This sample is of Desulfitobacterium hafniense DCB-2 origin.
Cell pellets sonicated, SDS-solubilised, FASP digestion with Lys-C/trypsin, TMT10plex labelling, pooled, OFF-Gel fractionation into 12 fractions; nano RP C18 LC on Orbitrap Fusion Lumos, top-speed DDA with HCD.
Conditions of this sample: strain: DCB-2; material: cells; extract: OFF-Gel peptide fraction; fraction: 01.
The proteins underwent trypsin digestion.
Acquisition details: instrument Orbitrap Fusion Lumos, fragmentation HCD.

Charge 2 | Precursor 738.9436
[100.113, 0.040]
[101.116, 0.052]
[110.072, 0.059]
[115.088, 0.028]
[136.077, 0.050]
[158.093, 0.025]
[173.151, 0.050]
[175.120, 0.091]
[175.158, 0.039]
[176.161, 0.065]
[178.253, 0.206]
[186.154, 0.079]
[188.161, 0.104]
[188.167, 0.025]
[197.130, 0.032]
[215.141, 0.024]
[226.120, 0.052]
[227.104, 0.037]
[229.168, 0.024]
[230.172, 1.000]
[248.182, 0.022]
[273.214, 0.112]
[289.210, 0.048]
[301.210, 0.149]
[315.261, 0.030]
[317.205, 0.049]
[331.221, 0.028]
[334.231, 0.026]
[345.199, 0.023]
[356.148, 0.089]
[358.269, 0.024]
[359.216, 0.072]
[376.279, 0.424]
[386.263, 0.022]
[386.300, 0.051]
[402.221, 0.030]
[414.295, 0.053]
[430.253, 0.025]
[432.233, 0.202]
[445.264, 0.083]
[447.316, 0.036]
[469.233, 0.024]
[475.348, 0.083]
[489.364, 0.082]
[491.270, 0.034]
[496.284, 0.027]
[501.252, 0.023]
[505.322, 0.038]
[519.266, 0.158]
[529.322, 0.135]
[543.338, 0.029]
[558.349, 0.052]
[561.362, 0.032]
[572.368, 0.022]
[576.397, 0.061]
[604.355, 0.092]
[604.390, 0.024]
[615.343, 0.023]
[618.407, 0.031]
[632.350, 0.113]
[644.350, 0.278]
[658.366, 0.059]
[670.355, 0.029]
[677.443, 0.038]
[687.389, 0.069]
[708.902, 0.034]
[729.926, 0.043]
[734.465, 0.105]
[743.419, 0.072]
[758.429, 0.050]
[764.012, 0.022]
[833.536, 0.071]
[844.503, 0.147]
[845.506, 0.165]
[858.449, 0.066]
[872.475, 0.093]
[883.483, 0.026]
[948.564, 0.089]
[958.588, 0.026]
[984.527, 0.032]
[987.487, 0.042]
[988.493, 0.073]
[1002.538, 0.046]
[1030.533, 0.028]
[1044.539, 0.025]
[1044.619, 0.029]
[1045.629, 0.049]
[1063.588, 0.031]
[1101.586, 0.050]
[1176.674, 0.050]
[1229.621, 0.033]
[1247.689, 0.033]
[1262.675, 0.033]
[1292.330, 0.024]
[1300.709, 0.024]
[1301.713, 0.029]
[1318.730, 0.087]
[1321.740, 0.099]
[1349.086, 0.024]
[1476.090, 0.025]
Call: [TMT6plex]-ALDDVGTTVK[TMT6plex]
Reliability: 99%
Monoisotopic mass: 1475.8601 Da
Mass error: +8.5 ppm
Explained intensity: 41%
Bonds covered: 9 of 9
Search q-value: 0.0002
Protein: DNA polymerase III PolC-type (polC, B8FYI4)
Protein positions: 568-577
Order not shown by the fragments: none
Fragment ions: y1+ 376.28 | y2+ 475.35 | y3+ 576.40 | y4+ 677.44 | y5+ 734.47 | y6+ 833.54 | y7+ 948.56 | y8+ 1063.59 | y9+ 1176.67 | b1+ 301.21 | b2+ 414.30 | b3+ 529.32 | b4+ 644.35 | b5+ 743.42 | b8+ 1002.54 | y1-H2O+ 358.27 | b7-H2O+ 883.48 | b8-H2O+ 984.53 | a1+ 273.21 | a2+ 386.30 | intact tag 230.17